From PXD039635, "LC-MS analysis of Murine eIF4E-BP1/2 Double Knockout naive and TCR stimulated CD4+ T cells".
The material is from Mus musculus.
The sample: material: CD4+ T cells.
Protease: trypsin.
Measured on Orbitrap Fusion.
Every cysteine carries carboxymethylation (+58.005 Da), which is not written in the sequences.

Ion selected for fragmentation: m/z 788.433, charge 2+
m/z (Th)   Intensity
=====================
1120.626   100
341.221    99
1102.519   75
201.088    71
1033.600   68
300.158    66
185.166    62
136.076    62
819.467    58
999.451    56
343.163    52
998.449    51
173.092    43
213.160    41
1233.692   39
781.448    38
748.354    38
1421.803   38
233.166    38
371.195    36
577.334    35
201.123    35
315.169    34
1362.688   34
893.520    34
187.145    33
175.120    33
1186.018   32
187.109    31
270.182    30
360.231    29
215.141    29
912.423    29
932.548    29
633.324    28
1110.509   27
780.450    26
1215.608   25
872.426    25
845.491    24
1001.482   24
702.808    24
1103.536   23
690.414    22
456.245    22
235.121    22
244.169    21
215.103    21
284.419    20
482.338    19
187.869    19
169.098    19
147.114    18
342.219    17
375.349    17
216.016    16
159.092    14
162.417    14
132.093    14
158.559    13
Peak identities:
* 175.120 = y1
* 187.109 = a2
* 215.103 = b2
* 315.169 = a3
* 341.221 = internal-VQL
* 343.163 = b3
* 456.245 = b4
* 577.334 = y5
* 690.414 = y6
* 819.467 = y7
* 932.548 = y8
* 1033.600 = y9
* 1120.626 = y10
* 1233.692 = y11
Proposed sequence: DVQLSTIELSITTR
Match probability: 99%
Intensity explained: 30%; Backbone bonds with an ion: 9 of 13; Source protein: Acylglycerol kinase, mitochondrial (Agk, Q9ESW4); Residues: 304-317; Organism: Mus musculus; Measured neutral mass: 1574.851 Da